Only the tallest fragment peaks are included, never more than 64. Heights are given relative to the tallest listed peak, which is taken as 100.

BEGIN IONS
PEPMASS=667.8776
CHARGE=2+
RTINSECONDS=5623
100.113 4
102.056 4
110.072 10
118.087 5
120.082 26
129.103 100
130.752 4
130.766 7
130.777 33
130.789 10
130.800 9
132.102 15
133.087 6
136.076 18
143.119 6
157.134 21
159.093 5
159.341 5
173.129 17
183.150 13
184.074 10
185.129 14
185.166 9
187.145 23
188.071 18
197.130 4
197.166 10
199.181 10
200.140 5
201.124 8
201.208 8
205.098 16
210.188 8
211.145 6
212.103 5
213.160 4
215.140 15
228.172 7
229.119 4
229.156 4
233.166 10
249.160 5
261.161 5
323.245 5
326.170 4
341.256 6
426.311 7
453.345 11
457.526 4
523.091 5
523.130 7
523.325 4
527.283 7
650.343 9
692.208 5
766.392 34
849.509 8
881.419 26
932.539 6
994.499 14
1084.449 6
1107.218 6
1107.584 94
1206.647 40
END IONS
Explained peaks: 205.10 -> y1 +W; 766.39 -> y5; 881.42 -> y6 +D; 994.50 -> y7 +I; 1107.58 -> y8 +L; 1206.65 -> y9 +V; 228.17 -> b2 +KV; 341.26 -> b3 +L; 211.15 -> b2-NH3; 323.25 -> b3-H2O; 102.06 -> E immonium; 136.08 -> Y immonium; 159.09 -> W immonium
Call: KVLIDIREYW
Certainty: high, 99%
Modified residues: none
Calculated mass: 1333.7394 Da
Precursor error: +0.9 ppm
Share of listed intensity explained: 33%
Bond coverage: 6 of 9
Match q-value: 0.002
From protein: Activated RNA polymerase II transcriptional coactivator p15 (SUB1, P53999)
Protein positions: 80-89

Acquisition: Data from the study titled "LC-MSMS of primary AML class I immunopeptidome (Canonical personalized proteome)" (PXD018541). Sample source (organism): Homo sapiens. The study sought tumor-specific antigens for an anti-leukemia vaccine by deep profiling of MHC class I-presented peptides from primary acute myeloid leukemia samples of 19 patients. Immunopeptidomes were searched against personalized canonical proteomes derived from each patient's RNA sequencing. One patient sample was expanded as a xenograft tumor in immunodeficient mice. Enzyme: none (no digestion step). Instrument of acquisition: Q Exactive HF.